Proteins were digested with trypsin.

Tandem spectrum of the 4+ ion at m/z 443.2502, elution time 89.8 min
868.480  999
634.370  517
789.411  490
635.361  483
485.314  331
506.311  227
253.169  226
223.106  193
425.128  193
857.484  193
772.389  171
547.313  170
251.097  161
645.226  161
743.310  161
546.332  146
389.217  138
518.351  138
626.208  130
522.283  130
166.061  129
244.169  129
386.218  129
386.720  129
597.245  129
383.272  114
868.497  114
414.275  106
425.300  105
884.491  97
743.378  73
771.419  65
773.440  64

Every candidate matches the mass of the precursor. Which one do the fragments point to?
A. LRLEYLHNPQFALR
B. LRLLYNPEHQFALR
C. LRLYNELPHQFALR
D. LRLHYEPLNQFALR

C
b and y ions matched to peaks: 3 for A, 5 for B, 8 for C and 3 for D.

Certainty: 99%
Interpreted peaks: 506.311 y4; 634.370 y5; 771.419 y6; 386.218 y6²⁺; 868.480 y7; 383.272 b3; 546.332 b4; 789.411 b6; 253.169 b2-NH3; 772.389 b6-NH3; 884.491 b7-H2O; 386.720 y6²⁺ isotope